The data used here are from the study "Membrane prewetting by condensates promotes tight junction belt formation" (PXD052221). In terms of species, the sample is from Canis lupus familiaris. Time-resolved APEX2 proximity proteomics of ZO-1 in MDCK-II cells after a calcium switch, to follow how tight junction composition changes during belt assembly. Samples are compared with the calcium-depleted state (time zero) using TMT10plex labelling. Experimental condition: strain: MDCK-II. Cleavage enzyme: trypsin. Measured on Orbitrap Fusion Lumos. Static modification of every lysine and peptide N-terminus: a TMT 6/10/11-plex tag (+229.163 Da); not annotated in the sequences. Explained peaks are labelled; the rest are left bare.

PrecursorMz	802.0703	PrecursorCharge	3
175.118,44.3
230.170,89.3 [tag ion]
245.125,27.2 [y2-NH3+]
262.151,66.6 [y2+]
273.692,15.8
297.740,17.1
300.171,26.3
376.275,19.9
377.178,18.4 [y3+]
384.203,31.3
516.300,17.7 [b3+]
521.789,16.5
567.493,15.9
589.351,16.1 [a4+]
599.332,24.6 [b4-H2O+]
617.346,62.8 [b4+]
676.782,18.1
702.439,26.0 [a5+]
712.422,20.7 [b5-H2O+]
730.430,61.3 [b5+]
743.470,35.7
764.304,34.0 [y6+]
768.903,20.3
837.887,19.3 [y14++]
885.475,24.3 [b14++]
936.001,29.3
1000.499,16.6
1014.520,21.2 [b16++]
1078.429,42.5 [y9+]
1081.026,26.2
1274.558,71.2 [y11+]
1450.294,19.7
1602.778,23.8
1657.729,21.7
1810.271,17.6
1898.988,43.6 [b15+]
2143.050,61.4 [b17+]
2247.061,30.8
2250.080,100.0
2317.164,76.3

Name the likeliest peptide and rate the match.
GQTTLPFRPVGQEEEEDRS - 0.99